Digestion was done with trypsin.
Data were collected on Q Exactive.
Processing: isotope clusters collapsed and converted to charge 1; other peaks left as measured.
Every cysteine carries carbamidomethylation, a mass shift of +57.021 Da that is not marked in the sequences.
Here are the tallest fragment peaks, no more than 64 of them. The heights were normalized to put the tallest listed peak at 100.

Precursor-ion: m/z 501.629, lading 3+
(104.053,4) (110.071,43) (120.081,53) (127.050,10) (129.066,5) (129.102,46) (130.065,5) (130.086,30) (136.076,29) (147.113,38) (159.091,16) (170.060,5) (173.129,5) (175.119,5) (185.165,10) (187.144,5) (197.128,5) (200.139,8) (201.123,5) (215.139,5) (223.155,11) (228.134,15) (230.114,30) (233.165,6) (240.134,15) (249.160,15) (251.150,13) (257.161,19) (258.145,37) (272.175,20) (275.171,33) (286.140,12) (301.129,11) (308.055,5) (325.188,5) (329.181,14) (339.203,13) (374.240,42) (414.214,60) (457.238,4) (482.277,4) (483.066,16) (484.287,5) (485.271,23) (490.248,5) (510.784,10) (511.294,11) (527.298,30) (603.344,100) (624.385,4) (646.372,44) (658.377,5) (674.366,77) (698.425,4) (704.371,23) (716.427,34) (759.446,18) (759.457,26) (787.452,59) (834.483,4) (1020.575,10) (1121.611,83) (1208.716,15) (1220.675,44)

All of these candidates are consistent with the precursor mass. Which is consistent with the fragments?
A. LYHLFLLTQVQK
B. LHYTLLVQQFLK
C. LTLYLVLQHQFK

The peptide is LYHLFLLTQVQK (A). Ion types: b and y; matched: 9 for A, 3 for B and 2 for C.

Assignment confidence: 99%
Peak identities:
immonium H 110.071
immonium F 120.081
y(1)-H2O 129.102
y(1)-NH3 130.086
immonium Y 136.076
y(1) 147.113
int(LT-CO) 187.144
int(LT-H2O) 197.128
int(QV-CO) 200.139
int(LT) 215.139
int(HL-CO) 223.155
int(QV) 228.134
int(TQ) 230.114
a(2) 249.160
int(HL) 251.150
y(2)-H2O 257.161
y(2)-NH3 258.145
y(2) 275.171
int(YH) 301.129
int(TQV) 329.181
y(3) 374.240
b(3) 414.214
int(TQVQ) 457.238
y(4)-H2O 484.287
y(4)-NH3 485.271
b(4) 527.298
y(5) 603.344
a(5) 646.372
b(5) 674.366
y(6)-H2O 698.425
y(6) 716.427
a(6) 759.457
b(6) 787.452
y(10)-H2O 1208.716